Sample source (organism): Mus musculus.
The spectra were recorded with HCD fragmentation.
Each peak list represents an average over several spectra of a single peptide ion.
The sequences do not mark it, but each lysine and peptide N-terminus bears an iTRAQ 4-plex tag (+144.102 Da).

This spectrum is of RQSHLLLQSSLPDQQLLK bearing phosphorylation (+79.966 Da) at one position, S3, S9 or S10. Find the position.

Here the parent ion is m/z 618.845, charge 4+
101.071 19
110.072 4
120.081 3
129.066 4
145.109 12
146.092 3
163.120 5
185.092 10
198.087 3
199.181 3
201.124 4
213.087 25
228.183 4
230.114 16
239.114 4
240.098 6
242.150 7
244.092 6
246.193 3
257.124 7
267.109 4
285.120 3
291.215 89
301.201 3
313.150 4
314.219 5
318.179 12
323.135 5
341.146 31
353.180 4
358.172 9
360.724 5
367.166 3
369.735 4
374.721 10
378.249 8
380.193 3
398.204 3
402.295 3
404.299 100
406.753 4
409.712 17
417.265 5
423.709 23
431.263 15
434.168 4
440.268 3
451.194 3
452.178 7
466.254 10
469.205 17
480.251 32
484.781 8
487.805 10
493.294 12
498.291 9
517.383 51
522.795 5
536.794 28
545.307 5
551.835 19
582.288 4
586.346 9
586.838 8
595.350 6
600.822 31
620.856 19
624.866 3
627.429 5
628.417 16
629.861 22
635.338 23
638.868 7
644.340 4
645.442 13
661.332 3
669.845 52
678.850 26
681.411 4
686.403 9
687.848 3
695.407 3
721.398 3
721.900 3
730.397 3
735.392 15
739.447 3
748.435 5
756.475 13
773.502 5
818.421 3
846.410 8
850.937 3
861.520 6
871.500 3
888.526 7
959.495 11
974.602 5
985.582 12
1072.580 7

The modification resides on S3; written in full, RQS[Phospho]HLLLQSSLPDQQLLK. The fragment evidence, b6++ at 480.251, b7++ at 536.794 and b8++ at 600.822, agrees with S3 but not with S9. Agreement with b6++ at 480.251, b7++ at 536.794 and b8++ at 600.822 is found for S3 but not for S10.

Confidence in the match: 99%
Fragment ions:
ion	m/z
immonium Q	101.07
immonium H	110.07
whole tag	145.11
internal PD-CO	185.09
internal SL	201.12
internal PD	213.09
internal LQ	242.15
internal DQ	244.09
internal QQ	257.12
y1	291.22
b4-H3PO4++	318.18
internal PDQ	341.15
b4++	367.17
b5-H3PO4++	374.72
y2	404.30
b5++	423.71
b6-H3PO4++	431.26
internal PDQQ	469.21
b6++	480.25
y7-NH3++	484.78
b7-H3PO4++	487.81
y7++	493.29
b3-H3PO4	498.29
y3	517.38
b7++	536.79
b8-H3PO4++	551.84
internal PDQQL	582.29
b9-H3PO4++	595.35
b8++	600.82
y4-H2O	627.43
y4-NH3	628.42
b10-H3PO4++	638.87
b9++	644.34
y4	645.44
b10-H2O++	678.85
b10++	687.85
b11-H3PO4++	695.41
b11-H2O++	735.39
b5-H3PO4	748.44
y5-NH3	756.48
y5	773.50
a5	818.42
b5	846.41
b6-H3PO4	861.52
y6-NH3	871.50
y6	888.53
b6	959.50
b7-H3PO4	974.60
y7	985.58
b7	1072.58